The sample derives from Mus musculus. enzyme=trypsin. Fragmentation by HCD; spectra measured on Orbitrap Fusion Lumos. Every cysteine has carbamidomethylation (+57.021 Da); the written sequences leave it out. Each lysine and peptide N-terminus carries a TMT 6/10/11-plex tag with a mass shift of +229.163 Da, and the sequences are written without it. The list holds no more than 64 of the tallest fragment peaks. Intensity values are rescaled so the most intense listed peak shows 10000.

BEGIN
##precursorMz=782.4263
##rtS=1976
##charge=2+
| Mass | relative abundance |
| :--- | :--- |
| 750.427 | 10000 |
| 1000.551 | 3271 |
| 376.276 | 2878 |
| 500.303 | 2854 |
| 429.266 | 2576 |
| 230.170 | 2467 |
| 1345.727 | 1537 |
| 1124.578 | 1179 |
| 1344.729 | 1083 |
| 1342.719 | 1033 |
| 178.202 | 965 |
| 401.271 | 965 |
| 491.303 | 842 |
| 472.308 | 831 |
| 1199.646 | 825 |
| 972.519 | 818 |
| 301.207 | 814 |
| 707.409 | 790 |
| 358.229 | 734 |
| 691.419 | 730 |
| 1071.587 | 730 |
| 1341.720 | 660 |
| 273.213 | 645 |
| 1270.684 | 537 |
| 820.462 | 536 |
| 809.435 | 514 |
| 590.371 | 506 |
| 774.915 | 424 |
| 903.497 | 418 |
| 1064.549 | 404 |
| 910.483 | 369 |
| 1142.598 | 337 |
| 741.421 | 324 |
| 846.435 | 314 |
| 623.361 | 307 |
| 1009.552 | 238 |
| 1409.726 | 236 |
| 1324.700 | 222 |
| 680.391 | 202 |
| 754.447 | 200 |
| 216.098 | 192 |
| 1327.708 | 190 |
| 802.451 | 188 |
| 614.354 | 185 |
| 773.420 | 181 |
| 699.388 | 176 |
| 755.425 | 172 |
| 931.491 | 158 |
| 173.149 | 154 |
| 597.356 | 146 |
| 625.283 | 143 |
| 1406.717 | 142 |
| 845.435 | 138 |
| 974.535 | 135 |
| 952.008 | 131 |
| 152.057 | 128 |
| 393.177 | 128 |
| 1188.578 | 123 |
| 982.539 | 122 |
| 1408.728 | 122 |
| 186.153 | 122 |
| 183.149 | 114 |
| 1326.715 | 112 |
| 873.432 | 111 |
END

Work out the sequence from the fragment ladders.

Precursor m/z 782.4263 at 2+ works out to 1562.838 Da neutral mass.

Reading from the C-terminal end, the y series starts at water plus a proton (19.018):
y1 376.276: +357.258 = K(+229.16)
y2 491.303: +115.027 = D
y3 590.371: +99.068 = V
y4 691.419: +101.048 = T
y5 820.462: +129.043 = E
y7 1064.549: +244.087 = a gap (could be D + E, or M(+15.99) + P, in either order)
MH+ minus the last y ion: 499.30 = a gap (could be N + R, after taking off the terminal +229.16, in either order)

b ladder from the N-terminus, baseline proton = 1.007:
b1 301.207: +300.200 = A with the terminal +229.16
b2 358.229: +57.022 = G
b3 429.266: +71.037 = A
b4 500.303: +71.037 = A
b5 597.356: +97.053 = P
b7 873.432: +276.076 = a gap (could be E + M(+15.99), in either order)
b 1188.578: +315.146 = an unread stretch
Last b ion to whole peptide (MH+, less water): 357.26 = K(+229.16)

Given the precursor mass, the b ion at 597.356 and the y ion at 820.462 break bonds that are 147.03 apart: M(+15.99)

The assignment is AGAAPM[+15.9949]ETVDK, and calculation gives its mass as 1562.838 Da.

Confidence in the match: 99%
Marked peaks:
376.276	y1 +K
491.303	y2 +D
590.371	y3 +V
691.419	y4 +T
820.462	y5 +E
1064.549	y7 +PM[+15.9949]
301.207	b1 +A
358.229	b2 +G
429.266	b3 +A
500.303	b4 +A
597.356	b5 +P
873.432	b7 +M[+15.9949]E
1188.578	b10 +TVD
802.451	y5-H2O
903.497	y6-CH4SO
1000.551	y7-CH4SO
1071.587	y8-CH4SO
1199.646	y10-CH4SO
680.391	b6-CH4SO
809.435	b7-CH4SO
910.483	b8-CH4SO
1009.552	b9-CH4SO
1124.578	b10-CH4SO
273.213	a1
401.271	a3
472.308	a4
845.435	a7
750.427	prec-CH4SO^2
773.420	prec-H2O^2
230.170	tag ion